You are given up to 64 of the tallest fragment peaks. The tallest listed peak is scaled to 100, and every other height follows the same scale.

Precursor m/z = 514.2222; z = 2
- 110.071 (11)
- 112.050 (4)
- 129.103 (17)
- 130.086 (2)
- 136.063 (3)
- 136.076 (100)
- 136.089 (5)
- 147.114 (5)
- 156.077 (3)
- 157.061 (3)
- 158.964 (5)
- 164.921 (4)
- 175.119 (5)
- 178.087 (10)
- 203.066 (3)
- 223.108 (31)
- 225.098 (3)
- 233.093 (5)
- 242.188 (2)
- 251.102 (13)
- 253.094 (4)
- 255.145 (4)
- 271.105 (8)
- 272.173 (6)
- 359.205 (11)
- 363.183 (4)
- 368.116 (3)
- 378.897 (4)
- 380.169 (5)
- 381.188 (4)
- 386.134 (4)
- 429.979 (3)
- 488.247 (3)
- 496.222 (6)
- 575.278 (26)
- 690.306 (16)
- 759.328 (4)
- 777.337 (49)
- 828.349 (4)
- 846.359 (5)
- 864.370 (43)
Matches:
1. YSSDSESPR (0.99)
PTMs: none | Precursor error: +4.3 ppm | Species: Homo sapiens | Neutral mass: 1026.430 Da
Peak assignments: immonium Y = 136.076, y1 = 175.119, internal-SD = 203.066, a2 = 223.108, b2-H2O = 233.093, b2 = 251.102, y2-NH3 = 255.145, y2 = 272.173, y3 = 359.205, y7-H2O^2 = 380.169, y4 = 488.247, y5 = 575.278, y6 = 690.306, y7-H2O = 759.328, y7 = 777.337, y8-H2O = 846.359, y8 = 864.370

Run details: Origin (species): Homo sapiens. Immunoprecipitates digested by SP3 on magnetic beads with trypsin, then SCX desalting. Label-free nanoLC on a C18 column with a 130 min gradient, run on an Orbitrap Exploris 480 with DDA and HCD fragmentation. The protease here was trypsin. Recorded with HCD fragmentation (instrument: Orbitrap Exploris 480).